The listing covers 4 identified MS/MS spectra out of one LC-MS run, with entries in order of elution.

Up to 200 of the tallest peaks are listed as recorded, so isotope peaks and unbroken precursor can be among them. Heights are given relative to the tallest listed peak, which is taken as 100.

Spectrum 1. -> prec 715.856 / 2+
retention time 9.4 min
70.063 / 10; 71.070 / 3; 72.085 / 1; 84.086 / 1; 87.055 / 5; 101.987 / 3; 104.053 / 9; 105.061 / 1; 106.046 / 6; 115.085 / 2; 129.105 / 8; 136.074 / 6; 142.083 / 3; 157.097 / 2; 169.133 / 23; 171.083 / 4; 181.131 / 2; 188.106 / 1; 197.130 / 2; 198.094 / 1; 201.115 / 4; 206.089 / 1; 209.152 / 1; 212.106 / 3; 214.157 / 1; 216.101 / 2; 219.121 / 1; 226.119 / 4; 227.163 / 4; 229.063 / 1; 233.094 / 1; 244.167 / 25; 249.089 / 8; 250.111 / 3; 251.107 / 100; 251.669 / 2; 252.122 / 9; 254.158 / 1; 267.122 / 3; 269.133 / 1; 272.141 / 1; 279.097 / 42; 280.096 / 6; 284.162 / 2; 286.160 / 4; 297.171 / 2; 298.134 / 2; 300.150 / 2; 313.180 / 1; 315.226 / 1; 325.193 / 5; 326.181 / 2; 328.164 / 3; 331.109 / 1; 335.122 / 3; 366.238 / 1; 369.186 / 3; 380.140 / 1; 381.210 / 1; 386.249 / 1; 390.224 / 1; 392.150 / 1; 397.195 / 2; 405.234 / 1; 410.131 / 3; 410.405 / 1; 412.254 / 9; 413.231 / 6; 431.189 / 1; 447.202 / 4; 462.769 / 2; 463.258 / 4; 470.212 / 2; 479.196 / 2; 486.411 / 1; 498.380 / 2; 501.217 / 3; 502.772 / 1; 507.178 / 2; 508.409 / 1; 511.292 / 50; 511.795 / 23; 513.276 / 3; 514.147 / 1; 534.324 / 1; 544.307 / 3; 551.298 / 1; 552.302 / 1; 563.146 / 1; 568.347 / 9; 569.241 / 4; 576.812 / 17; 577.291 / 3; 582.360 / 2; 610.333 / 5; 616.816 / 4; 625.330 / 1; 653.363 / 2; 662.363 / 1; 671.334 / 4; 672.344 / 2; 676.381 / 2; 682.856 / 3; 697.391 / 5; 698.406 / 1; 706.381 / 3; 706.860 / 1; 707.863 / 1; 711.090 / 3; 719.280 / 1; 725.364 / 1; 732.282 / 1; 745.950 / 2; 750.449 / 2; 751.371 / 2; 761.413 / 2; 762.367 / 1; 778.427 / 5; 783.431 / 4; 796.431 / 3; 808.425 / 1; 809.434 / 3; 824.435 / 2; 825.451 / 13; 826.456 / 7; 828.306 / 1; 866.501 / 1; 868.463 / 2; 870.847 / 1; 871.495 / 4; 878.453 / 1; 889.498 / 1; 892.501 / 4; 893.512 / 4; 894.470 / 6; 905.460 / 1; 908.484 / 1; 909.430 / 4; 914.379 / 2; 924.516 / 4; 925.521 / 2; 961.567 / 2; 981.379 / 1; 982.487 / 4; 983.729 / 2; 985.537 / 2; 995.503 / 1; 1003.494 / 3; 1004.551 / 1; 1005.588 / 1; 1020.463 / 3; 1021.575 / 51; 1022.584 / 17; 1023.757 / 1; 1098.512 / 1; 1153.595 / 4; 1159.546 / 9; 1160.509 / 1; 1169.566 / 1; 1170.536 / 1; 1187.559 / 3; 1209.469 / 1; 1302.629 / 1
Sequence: DYMPVQERPAPK
Certainty: 99%
Calculated mass: 1429.7024 Da
Taxon: Apis mellifera
Measured neutral mass: 1429.697 Da
Ion assignments: 251.107 [a2+] | 1021.575 [y9+] | 511.292 [y9++] | 279.097 [b2+] | 244.167 [y2+] | 169.133 [internal-PV-CO] | 511.795 [y9++ 13C] | 1022.584 [y9+ 13C] | 576.812 [y10++] | 825.451 [y7+] | 70.063 [imm(P)] | 1159.546 [a10+] | 568.347 [y5+] | 104.053 [imm(M)] | 412.254 [y4+] | 129.105 [y1-H2O+] | 826.456 [y7+ 13C] | 280.096 [b2+ 13C] | 413.231 [y7++] | 136.074 [imm(Y)] | 325.193 [internal-RPA] | 697.391 [y6+] | 610.333 [internal-PVQER] | 924.516 [y8+] | 328.164 [internal-MPV] | 513.276 [internal-VQER] | 410.131 [b3+] | 501.217 [b8-H2O++] | 1187.559 [b10+] | 479.196 [a4+] | 507.178 [b4+] | 462.769 [y8++] | 925.521 [y8+ 13C] | 197.130 [internal-PV] | 1098.512 [b9-H2O+] | 808.425 [y7-NH3+] | 254.158 [internal-RP] | 1170.536 [b10-NH3+] | 502.772 [y9-NH3++] | 1004.551 [y9-NH3+] | 1169.566 [b10-H2O+] | 706.860 [p-H2O++]

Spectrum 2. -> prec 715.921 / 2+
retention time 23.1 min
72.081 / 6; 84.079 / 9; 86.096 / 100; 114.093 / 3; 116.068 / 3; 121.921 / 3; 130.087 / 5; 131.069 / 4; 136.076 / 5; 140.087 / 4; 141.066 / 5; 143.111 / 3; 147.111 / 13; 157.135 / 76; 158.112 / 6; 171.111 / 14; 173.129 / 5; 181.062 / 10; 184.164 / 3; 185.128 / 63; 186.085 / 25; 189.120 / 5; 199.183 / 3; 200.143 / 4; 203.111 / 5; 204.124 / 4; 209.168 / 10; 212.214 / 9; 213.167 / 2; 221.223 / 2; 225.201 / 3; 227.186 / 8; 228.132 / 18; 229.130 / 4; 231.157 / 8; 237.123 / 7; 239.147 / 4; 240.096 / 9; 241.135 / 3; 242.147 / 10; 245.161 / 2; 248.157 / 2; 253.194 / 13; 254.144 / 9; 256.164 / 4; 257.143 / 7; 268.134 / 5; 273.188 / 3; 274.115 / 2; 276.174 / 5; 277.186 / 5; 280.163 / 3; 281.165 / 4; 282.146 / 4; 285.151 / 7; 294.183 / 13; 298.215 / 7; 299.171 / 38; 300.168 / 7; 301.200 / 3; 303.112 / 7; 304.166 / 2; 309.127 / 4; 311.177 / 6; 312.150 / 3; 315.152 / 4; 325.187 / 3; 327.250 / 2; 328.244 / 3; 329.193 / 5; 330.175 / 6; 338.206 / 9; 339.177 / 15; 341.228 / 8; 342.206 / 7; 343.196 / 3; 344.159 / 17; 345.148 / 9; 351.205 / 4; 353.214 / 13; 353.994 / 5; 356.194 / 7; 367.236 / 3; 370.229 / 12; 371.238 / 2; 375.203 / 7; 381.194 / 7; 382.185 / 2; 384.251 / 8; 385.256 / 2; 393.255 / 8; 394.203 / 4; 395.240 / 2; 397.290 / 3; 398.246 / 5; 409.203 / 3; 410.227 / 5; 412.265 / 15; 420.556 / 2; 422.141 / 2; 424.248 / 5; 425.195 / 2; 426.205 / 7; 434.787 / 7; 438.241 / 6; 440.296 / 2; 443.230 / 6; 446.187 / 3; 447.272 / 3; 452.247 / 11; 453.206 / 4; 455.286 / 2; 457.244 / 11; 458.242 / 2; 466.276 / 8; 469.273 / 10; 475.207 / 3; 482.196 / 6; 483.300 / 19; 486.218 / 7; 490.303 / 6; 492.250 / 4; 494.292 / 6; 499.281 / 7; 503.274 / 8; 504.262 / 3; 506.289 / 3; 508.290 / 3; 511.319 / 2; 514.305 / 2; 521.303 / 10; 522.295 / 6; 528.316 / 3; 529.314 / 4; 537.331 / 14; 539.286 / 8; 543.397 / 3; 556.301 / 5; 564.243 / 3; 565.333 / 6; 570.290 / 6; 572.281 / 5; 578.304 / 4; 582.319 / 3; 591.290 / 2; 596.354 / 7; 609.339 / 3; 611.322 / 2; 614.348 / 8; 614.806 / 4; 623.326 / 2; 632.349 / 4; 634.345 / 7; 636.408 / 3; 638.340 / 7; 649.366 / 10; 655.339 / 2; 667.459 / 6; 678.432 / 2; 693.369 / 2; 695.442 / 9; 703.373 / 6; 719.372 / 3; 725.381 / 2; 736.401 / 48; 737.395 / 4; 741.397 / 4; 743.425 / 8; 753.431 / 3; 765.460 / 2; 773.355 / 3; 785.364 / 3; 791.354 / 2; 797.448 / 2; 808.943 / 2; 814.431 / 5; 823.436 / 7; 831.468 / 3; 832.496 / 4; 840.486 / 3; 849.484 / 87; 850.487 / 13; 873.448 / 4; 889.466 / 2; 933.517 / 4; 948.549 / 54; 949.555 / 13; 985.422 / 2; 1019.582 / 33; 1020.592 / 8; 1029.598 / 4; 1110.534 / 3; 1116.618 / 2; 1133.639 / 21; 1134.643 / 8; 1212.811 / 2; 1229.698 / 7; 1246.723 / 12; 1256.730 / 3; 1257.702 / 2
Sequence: AIINAVLSQQVFK
Certainty: 99%
Calculated mass: 1429.8293 Da
Taxon: Apis mellifera
Measured neutral mass: 1429.827 Da
Ion assignments: 86.096 [imm(L/I)] | 849.484 [y7+] | 157.135 [a2+] | 185.128 [b2+] | 948.549 [y8+] | 736.401 [y6+] | 299.171 [internal-INA] | 1019.582 [y9+] | 186.085 [internal-NA] | 1133.639 [y10+] | 483.300 [b5+] | 228.132 [internal-IN] | 344.159 [internal-SQQ] | 412.265 [b4+] | 171.111 [internal-AV] | 294.183 [y2+] | 949.555 [y8+ 13C] | 850.487 [y7+ 13C] | 147.111 [y1+] | 1246.723 [y11+] | 457.244 [internal-LSQQ] | 521.303 [y4+] | 649.366 [y5+] | 695.442 [b7+] | 84.079 [imm(K-NH3)] | 466.276 [b5-NH3+] | 393.255 [y3+] | 1020.592 [y9+ 13C] | 1134.643 [y10+ 13C] | 356.194 [internal-QQV] | 1229.698 [y11-NH3+] | 285.151 [internal-NAV] | 300.168 [internal-INA 13C] | 375.203 [internal-QVF] | 298.215 [b3+] | 443.230 [internal-SQQV] | 72.081 [imm(V)] | 565.333 [b6-NH3+] | 667.459 [a7+] | 398.246 [internal-INAV] | 276.174 [y2-H2O+] | 130.087 [y1-NH3+] | 632.349 [y5-NH3+] | 737.395 [y6+ 13C] | 200.143 [internal-IN-CO] | 831.468 [y7-H2O+] | 719.372 [y6-NH3+] | 395.240 [b4-NH3+] | 765.460 [b8-NH3+] | 1116.618 [y10-NH3+] | 678.432 [b7-NH3+] | 458.242 [internal-LSQQ 13C]

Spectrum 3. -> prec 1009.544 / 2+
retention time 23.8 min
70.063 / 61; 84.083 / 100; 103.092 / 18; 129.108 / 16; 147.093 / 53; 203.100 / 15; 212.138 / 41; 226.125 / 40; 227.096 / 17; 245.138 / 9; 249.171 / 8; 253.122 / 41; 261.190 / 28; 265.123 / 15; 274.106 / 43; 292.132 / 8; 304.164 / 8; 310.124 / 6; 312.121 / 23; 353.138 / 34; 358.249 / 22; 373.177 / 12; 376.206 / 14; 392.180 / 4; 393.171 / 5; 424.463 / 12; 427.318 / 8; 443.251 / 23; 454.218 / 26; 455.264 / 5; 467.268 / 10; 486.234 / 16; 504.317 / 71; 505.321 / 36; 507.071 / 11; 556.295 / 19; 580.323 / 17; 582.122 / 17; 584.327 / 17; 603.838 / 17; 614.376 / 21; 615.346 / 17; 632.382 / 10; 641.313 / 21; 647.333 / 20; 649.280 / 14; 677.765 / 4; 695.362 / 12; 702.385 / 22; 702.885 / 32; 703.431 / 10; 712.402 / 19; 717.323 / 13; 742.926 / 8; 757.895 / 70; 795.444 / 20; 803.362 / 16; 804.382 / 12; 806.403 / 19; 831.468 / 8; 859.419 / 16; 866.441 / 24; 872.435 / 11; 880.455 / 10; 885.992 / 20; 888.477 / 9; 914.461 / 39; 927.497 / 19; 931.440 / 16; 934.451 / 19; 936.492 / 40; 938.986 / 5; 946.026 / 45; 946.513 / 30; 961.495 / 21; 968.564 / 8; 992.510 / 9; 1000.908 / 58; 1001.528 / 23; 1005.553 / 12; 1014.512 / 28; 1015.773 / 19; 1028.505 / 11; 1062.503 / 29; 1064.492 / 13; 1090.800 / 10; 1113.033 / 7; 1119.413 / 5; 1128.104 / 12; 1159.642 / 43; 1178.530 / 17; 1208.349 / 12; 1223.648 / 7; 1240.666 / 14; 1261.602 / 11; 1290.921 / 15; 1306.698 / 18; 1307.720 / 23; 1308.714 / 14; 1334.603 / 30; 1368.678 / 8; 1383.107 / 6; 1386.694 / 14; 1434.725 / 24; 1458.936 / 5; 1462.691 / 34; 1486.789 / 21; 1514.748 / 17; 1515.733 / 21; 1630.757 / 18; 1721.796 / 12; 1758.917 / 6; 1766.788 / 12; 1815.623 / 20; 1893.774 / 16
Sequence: KDNLLQFHNIYQPFLK
Certainty: 99%
Calculated mass: 2017.0785 Da
Taxon: Apis mellifera
Measured neutral mass: 2017.073 Da
Ion assignments: 84.083 [imm(K-NH3)] | 504.317 [y4+] | 757.895 [b12++] | 70.063 [imm(P)] | 1159.642 [y9+] | 226.125 [b2-H2O+] | 936.492 [b15++] | 505.321 [y4+ 13C] | 454.218 [b4-NH3+] | 1434.725 [y11+] | 1307.720 [y10+ 13C] | 1486.789 [a12+] | 1515.733 [b12+ 13C] | 795.444 [y6+] | 712.402 [b6+] | 927.497 [b15-H2O++] | 806.403 [b13++] | 1306.698 [y10+] | 603.838 [b10-NH3++] | 1514.748 [b12+] | 227.096 [b2-NH3+] | 580.323 [y9++] | 584.327 [b5+] | 615.346 [y5-NH3+] | 1308.714 [y10+ 13C2] | 1386.694 [b11+] | 695.362 [b6-NH3+] | 1005.553 [y8-NH3+] | 632.382 [y5+] | 1368.678 [b11-H2O+] | 1223.648 [b10+] | 1758.917 [b14+]

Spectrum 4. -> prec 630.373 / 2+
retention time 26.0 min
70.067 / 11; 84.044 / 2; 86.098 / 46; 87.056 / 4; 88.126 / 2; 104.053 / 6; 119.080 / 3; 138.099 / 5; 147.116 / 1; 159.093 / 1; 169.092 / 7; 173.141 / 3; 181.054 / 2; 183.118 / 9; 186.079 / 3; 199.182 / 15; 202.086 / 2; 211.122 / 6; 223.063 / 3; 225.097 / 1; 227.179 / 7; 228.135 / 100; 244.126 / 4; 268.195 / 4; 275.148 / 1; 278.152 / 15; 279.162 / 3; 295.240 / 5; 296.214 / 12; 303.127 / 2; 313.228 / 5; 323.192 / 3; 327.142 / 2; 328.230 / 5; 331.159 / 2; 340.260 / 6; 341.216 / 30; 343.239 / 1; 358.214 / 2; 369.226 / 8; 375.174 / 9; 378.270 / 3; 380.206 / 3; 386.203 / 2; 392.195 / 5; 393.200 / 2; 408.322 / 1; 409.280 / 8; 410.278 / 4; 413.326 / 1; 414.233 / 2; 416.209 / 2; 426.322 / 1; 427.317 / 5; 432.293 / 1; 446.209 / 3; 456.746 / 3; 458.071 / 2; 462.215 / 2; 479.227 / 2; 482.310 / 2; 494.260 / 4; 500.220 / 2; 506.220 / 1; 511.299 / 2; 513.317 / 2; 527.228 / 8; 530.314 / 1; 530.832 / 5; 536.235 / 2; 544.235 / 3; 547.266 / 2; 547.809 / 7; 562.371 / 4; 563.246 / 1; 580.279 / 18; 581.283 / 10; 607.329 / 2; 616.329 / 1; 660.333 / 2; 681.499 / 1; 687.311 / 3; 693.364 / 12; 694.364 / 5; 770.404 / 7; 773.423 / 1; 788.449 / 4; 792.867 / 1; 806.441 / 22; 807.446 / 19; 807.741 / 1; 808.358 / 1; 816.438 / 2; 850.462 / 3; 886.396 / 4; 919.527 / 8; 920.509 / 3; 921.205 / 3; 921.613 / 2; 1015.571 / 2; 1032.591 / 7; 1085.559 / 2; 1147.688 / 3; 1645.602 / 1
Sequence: LNLILLTSNMK
Certainty: 99%
Calculated mass: 1258.7319 Da
Taxon: Apis mellifera
Measured neutral mass: 1258.731 Da
Ion assignments: 228.135 [b2+] | 86.098 [imm(L/I)] | 341.216 [b3+] | 806.441 [y7+] | 807.446 [y7+ 13C] | 580.279 [y5+] | 278.152 [y2+] | 199.182 [internal-LI-CO] | 693.364 [y6+] | 581.283 [y5+ 13C] | 375.174 [y3-NH3+] | 919.527 [y8+] | 227.179 [internal-LI] | 1032.591 [y9+] | 340.260 [internal-LIL] | 104.053 [imm(M)] | 313.228 [a3+] | 392.195 [y3+] | 694.364 [y6+ 13C] | 87.056 [imm(N)] | 479.227 [y4+] | 393.200 [y3+ 13C] | 416.209 [internal-LTSN] | 1015.571 [y9-NH3+] | 202.086 [internal-SN] | 303.127 [internal-TSN] | 147.116 [y1+] | 563.246 [y5-NH3+]

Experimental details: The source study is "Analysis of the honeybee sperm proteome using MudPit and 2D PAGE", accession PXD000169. The origin of the sample is Apis mellifera. Semen from mature males pooled, sperm pelleted by repeated centrifugation in Hayes solution; trypsin digestion; MudPIT: strong cation exchange then C18 reverse-phase HPLC on Agilent QTOF; 2D PAGE spots on C18 with Agilent ion trap. Conditions of this sample: material: sperm; time: adult male, 2-3 weeks after emergence; method: MudPIT, strong cation exchange then C18, Agilent QTOF. Proteolysis: trypsin.